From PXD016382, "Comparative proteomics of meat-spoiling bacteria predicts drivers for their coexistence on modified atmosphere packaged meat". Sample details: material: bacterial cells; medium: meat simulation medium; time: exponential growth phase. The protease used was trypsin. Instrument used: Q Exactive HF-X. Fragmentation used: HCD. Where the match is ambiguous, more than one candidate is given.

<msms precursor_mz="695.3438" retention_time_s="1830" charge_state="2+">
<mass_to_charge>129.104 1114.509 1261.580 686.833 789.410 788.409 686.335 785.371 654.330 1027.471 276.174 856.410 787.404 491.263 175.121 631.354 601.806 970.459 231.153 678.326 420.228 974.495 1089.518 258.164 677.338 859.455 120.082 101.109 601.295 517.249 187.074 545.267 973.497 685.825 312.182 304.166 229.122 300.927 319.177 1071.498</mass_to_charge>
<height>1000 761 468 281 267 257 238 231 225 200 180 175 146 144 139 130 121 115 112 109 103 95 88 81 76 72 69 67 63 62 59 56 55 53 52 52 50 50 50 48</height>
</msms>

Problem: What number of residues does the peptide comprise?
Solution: It has 13 residues.

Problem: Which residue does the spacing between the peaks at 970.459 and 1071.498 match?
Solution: Observed 101.039, residue mass 101.048, matched to threonine (T).

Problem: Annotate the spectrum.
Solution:
| m/z | ion |
|---|---|
| 175.121 | y1 +R |
| 319.177 | y3 +SG |
| 491.263 | y5 +AT |
| 654.330 | y6 +Y |
| 785.371 | y7 +M |
| 856.410 | y8 +A |
| 1027.471 | y10 +GN |
| 1114.509 | y11 +S |
| 1261.580 | y12 +F |
| 276.174 | b2 +KF |
| 420.228 | b4 +SG |
| 970.459 | b9 |
| 1071.498 | b10 +T |
| 258.164 | b2-18 |
| 517.249 | b5-17 |
| 101.109 | a1 |
| 686.335 | precursor-18^2 |
| 686.833 | precursor-17^2 |
| 120.082 | imm F |

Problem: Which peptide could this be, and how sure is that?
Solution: KFSGNAMYATSGR, probability 0.99

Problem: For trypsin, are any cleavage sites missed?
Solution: The missed-cleavage count is 1, with no cut after K1.

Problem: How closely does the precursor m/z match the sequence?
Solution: The m/z calculates to 695.3326, so the error is +16.1 ppm.